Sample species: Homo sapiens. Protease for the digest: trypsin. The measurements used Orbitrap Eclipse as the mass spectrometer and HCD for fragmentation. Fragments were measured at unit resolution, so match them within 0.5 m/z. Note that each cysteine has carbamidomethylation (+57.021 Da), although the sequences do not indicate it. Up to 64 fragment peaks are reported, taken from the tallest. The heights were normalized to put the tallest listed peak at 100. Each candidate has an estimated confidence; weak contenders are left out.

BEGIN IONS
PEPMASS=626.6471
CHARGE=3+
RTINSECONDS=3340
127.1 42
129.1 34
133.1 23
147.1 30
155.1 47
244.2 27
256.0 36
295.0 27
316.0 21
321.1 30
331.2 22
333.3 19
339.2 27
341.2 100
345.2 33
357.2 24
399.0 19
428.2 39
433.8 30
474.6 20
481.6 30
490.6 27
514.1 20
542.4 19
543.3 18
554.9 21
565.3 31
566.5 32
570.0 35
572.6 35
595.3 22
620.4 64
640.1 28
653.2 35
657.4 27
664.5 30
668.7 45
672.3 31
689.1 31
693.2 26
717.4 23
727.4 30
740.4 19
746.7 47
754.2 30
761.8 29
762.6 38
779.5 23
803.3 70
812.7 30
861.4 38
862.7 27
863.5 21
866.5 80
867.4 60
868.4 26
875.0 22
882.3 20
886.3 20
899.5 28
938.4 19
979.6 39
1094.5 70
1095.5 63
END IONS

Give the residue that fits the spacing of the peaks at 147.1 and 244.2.
Peak-to-peak difference 97.1; matches proline (P), residue mass 97.1.

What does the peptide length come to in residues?
19 residues long.

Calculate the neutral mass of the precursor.
First m/z − 1.00728, then × 3: 1876.919 Da.

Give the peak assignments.
  147.1 y1 +K
  244.2 y2 +P
  341.2 y3 +P
  428.2 y4 +S
  565.3 y5 +H
  664.5 y6 +V
  779.5 y7 +D
  433.8 y8(2+) +S
  979.6 y9 +L
  490.6 y9(2+)
  1094.5 y10 +D
  640.1 y12(2+) +AL
  668.7 y13(2+) +G
  761.8 y15(2+) +GE
  862.7 y17(2+) +TT
  155.1 b2 +GP
  256.0 b3 +T
  357.2 b4 +T
  899.5 b10
  657.4 b14(2+)
  129.1 y1-H2O
  339.2 b4-H2O
  127.1 a2
  866.5 y8 or b18(2+)

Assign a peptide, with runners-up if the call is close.
GPTTGEGALDLSDVHSPPK [99%]

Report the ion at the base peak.
Peak m/z 341.2 -> y3: the last 3 residues (PPK), charge 1+.

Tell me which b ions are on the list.
b2, b3, b4, b10 and b14.

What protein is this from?
Centrosomal protein 43 (CEP43, O95684), residues 141 to 159.